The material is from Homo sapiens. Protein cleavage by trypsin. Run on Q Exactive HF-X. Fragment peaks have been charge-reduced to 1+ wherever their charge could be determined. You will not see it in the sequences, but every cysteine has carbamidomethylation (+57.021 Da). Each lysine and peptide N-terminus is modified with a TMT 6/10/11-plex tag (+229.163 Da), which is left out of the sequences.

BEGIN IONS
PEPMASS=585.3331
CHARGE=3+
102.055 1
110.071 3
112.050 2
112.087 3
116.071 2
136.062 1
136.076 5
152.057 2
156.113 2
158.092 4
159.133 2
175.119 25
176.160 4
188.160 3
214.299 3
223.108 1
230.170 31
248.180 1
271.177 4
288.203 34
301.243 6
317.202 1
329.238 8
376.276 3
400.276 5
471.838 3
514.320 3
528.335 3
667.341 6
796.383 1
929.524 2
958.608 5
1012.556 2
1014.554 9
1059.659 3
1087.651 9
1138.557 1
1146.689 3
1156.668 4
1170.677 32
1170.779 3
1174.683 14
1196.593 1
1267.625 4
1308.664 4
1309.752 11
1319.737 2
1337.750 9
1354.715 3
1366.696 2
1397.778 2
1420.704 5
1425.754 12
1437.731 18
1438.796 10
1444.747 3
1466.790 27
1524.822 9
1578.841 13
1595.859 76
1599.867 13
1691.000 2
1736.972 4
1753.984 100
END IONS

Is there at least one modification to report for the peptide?
Nope.

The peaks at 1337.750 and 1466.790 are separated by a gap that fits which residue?
The residue matching the gap of 129.040 is glutamate (E), residue mass 129.043.

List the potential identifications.
VANSKESYELR
Conf.: confident, 99%

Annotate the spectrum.
E immonium (102.055), R-NH3 immonium (112.087), Y immonium (136.076), y1-NH3 (158.092), y1 (175.119), whole tag (230.170), y2-NH3 (271.177), y2 (288.203), a1 (301.243), b1 (329.238), b2 (400.276), b3 (514.320), y5 (667.341), y6 (796.383), b5 (958.608), a6 (1059.659), b6 (1087.651), a7 (1146.689), b7-H2O (1156.668), b7 (1174.683), a8 (1309.752), b8-H2O (1319.737), b8 (1337.750), y9 (1354.715), y10 (1425.754), a9 (1438.796), b9 (1466.790), p (1753.984)

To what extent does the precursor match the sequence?
Since the calculated m/z is 585.3331, the error works out to -0.1 ppm.

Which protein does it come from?
Large ribosomal subunit protein eL22 (RPL22, P35268), residues 103 to 113.